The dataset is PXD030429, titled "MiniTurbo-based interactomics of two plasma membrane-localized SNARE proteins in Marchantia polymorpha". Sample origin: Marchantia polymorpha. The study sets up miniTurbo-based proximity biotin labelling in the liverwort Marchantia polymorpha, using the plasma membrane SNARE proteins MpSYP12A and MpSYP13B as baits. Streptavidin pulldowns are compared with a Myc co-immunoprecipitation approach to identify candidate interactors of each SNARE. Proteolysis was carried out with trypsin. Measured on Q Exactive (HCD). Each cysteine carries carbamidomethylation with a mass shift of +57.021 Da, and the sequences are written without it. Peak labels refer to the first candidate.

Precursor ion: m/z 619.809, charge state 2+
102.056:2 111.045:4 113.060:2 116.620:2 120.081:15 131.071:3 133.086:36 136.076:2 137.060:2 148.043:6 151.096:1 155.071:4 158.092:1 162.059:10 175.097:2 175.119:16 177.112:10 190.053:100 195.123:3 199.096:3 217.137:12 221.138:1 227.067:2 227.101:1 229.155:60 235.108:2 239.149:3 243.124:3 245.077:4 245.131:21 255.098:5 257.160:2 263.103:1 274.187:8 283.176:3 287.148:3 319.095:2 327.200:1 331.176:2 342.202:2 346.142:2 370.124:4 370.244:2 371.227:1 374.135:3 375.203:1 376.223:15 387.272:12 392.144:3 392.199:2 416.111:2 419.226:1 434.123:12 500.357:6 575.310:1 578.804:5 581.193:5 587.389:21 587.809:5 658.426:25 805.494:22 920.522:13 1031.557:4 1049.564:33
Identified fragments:
y1 +R: 175.119
y2 +V: 274.187
y3 +L: 387.272
y4 +I: 500.357
y5 +S: 587.389
y6 +A: 658.426
y7 +F: 805.494
y8 +D: 920.522
y9 +E: 1049.564
b1 +(ac)-M(ox): 190.053
b2 +E: 319.095
b3 +D: 434.123
b4 +F: 581.193
y1-NH3: 158.092
y2-NH3: 257.160
y3-NH3: 370.244
y9-H2O: 1031.557
b2-CH4SO: 255.098
b3-CH4SO: 370.124
b3-H2O: 416.111
a1: 162.059
p-CH4SO++: 587.809
internal ED-H2O: 227.067
internal DF-CO: 235.108
internal ED: 245.077
internal DF: 263.103
internal EDF-H2O: 374.135
internal EDF: 392.144
internal FASI: 419.226
E immonium: 102.056
F immonium: 120.081
Sequence: (ac)-M(ox)EDFASILVR
Reliability: 99%
PTMs: acetylation on the N-terminus and oxidation on M1
Monoisotopic mass: 1237.6013 Da
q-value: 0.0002
Precursor neutral mass: 1237.603 Da
Order not shown by the fragments: none